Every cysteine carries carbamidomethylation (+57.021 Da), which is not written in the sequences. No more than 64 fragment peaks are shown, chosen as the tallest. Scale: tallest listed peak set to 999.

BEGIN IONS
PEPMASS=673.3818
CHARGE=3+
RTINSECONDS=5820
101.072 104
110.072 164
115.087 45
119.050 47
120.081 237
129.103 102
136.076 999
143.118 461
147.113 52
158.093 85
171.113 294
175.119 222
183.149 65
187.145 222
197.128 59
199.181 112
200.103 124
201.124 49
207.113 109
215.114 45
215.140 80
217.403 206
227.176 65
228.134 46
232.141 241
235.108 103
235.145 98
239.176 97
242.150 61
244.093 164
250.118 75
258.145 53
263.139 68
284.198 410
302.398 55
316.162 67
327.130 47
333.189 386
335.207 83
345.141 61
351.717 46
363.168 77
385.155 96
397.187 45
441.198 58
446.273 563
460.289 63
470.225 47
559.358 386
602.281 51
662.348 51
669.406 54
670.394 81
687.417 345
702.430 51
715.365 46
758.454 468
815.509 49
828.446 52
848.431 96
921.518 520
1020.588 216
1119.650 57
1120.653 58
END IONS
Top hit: GIIINETSAVVYAQLLTGR
Est. probability: 99%
Modifications: none
Calculated monoisotopic mass: 2017.1208 Da
Mass error: +1.4 ppm
Share of listed intensity explained: 80%
Bond coverage: 13 of 18
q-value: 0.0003
Measured neutral mass: 2017.124 Da
Residues whose order the peaks leave open: G1-I2, I4-S8
Peaks accounted for: 175.119: y1 | 232.141: y2 | 333.189: y3 | 446.273: y4 | 559.358: y5 | 687.417: y6 | 758.454: y7 | 921.518: y8 | 1020.588: y9 | 1119.650: y10 | 171.113: b2 | 284.198: b3 | 828.446: b8 | 158.093: y1-NH3 | 215.114: y2-NH3 | 316.162: y3-NH3 | 669.406: y6-H2O | 670.394: y6-NH3 | 335.207: y6-H2O++ | 143.118: a2 | 187.145: int LT-CO | 197.128: int LT-H2O | 199.181: int II-CO | 200.103: int AQ | 207.113: int YA-CO | 215.140: int LT | 227.176: int II | 228.134: int IN | 235.108: int YA | 235.145: int VY-CO | 242.150: int QL | 244.093: int NE | 258.145: int SAV | 263.139: int VY | 327.130: int NET-H2O | 345.141: int NET | 363.168: int YAQ | 101.072: immonium Q | 136.076: immonium Y | 1120.653: y10 13C

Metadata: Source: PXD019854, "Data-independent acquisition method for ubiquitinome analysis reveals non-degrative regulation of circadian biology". organism=Homo sapiens. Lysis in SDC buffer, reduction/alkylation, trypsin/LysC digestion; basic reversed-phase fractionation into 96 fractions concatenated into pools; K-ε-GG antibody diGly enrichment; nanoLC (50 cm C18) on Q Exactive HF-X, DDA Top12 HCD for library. Sample details: strain: U2OS; material: cells; treatment: MG132 (proteasome inhibitor); dose: 10 µM; time: 4 h; medium: DMEM with 10% fetal bovine serum; extract: diGly (K-ε-GG) antibody enrichment; fraction: pool P2. The proteins were cleaved with trypsin. Spectra were acquired by HCD fragmentation.